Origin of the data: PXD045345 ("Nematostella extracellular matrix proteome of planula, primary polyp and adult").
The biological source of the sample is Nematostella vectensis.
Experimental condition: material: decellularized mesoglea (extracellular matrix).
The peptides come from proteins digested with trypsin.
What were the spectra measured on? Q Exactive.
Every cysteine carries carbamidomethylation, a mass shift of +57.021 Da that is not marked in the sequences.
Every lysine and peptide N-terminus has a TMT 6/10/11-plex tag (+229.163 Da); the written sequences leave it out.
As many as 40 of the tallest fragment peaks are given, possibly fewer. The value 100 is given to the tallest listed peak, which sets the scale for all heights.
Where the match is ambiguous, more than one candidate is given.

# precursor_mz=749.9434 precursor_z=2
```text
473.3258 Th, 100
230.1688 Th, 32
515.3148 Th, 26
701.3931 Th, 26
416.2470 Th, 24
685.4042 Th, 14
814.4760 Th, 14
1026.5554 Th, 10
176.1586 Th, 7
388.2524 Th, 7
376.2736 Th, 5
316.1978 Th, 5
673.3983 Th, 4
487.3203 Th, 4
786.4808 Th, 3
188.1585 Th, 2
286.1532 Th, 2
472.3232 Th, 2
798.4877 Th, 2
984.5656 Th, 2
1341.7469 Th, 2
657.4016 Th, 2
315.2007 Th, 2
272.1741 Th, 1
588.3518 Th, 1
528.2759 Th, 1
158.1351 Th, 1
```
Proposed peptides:
1. WVWIPDPK - confident, 99%
Modifications: only the fixed ones
Formula: C69[13C]8H113N13[15N]2O15
Calculated monoisotopic mass: 1497.8750 Da
Intensity explained: 92%
Precursor neutral mass: 1497.872 Da
Order not fixed by the main ion series: none
Interpreted peaks:
whole tag: 230.17
internal VW: 286.15
y1: 376.27
a1: 388.25
b1: 416.25
y2: 473.33
a2: 487.32
b2: 515.31
y3: 588.35
a3: 673.40
y4: 685.40
b3: 701.39
a4: 786.48
y5: 798.49
b4: 814.48
y6: 984.57
b6: 1026.56